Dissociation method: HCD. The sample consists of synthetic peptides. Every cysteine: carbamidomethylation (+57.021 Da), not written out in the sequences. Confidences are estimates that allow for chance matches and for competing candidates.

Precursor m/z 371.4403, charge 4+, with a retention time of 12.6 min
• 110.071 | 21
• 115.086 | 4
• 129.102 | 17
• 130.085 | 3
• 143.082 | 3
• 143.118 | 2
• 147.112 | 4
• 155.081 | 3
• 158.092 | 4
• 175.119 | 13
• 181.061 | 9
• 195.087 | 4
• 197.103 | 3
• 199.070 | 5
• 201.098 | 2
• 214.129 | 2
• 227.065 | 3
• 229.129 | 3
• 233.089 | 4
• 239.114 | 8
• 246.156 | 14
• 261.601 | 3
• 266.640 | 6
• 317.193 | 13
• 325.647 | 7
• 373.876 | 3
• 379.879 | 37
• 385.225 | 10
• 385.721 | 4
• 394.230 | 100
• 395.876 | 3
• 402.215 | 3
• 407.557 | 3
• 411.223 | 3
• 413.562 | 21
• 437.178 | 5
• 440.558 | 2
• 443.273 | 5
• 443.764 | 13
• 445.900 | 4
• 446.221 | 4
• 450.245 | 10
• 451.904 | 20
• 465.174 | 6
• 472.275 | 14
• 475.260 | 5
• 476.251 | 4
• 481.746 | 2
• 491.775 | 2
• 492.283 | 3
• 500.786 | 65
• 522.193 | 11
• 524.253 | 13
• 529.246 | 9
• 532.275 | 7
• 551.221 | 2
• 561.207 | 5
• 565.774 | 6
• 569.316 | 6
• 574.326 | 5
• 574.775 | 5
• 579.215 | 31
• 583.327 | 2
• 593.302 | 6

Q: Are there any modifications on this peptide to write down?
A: Nope.

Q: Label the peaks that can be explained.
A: 175.119 y1, 246.156 y2, 317.193 y3, 475.260 y5, 574.326 y6, 394.230 y8++, 443.764 y9++, 472.275 y10++, 500.786 y11++, 569.316 y12++, 379.879 y12+++, 413.562 y13+++, 451.904 y14+++, 158.092 y1-NH3, 229.129 y2-NH3, 385.225 y8-H2O++, 385.721 y8-NH3++, 491.775 y11-H2O++, 227.065 b2-H2O, 465.174 b4-H2O, 233.089 b4-H2O++, 522.193 b5-H2O, 261.601 b5-H2O++, 579.215 b6-H2O, 524.253 b11-H2O++, 574.775 b12-H2O++, 115.086 int. AA-CO, 143.082 int. AA, 195.087 int. HG, 214.129 int. GR, 239.114 int. TH, 110.071 immonium H

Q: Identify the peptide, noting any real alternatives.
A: EDTHGGVGRVGTAAR 99%

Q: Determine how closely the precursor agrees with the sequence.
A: From the calculated m/z, 371.4407, an error of -0.9 ppm follows.

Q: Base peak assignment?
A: The m/z 394.230 peak is y8++, meaning the last 8 residues (GRVGTAAR), charge 2+.

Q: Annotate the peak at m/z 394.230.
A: The identity of the m/z 394.230 peak is y8++: the last 8 residues (GRVGTAAR), charge 2+.

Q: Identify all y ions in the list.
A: y1, y2, y3, y5, y6, y8, y9, y10, y11, y12, y13 and y14.